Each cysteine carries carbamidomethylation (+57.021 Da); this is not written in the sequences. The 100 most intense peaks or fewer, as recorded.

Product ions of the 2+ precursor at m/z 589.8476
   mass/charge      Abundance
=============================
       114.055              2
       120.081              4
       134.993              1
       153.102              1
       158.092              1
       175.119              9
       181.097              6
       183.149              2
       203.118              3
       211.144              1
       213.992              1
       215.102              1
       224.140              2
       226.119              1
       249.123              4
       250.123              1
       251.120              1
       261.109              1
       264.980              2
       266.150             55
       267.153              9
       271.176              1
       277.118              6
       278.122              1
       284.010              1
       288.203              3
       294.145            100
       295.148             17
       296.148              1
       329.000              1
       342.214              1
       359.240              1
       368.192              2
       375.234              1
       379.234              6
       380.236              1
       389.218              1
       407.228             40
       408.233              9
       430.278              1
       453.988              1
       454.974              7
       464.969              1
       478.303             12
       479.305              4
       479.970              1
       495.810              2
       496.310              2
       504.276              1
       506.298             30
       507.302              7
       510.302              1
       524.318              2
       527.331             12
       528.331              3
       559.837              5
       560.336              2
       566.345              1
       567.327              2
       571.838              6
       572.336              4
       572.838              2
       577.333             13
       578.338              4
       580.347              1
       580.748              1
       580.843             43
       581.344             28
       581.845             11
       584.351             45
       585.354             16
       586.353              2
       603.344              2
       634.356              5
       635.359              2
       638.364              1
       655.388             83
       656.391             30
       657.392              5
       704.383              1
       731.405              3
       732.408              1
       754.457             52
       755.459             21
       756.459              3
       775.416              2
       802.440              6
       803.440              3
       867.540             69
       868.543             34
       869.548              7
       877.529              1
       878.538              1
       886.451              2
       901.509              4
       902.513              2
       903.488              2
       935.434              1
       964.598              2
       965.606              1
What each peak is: y1 at 175.119; y2 at 288.203; y3 at 359.240; y4 at 430.278; y5 at 527.331; y6 at 584.351; y7 at 655.388; y8 at 754.457; y9 at 867.540; y10 at 964.598; b1 at 114.055; b2 at 215.102; y1-NH3 at 158.092; y2-NH3 at 271.176; y3-NH3 at 342.214; y5-NH3 at 510.302; y6-NH3 at 567.327; y7-NH3 at 638.364; y11-H2O++ at 524.318; b3-H2O at 294.145; b4-H2O at 407.228; b5-H2O at 506.298; b6-H2O at 577.333; b7-H2O at 634.356; b8-H2O at 731.405; b9-H2O at 802.440; precursor-H2O++ at 580.843; int. PL-CO at 183.149; int. PL at 211.144; int. AGP at 226.119; b3-H2O isotope at 295.148; b3-H2O 2nd isotope at 296.148; b4-H2O isotope at 408.233; b5-H2O isotope at 507.302; y5 isotope at 528.331; b6-H2O isotope at 578.338; precursor-H2O++ isotope at 581.344; precursor-H2O++ 2nd isotope at 581.845; y6 isotope at 585.354; y6 2nd isotope at 586.353; b7-H2O isotope at 635.359; y7 isotope at 656.391; y7 2nd isotope at 657.392; b8-H2O isotope at 732.408; y8 isotope at 755.459; y8 2nd isotope at 756.459; b9-H2O isotope at 803.440; y9 isotope at 868.543; y9 2nd isotope at 869.548; y10 isotope at 965.606
Possible sequences:
#1 [Acetyl]-ATPLVAGPAALR	confident
PTMs: acetylation on the N-terminus | Cleavages seen: 11 of 11

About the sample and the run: The biological material was derived from Homo sapiens. The digesting enzyme was trypsin. For these spectra the fragmentation method was HCD.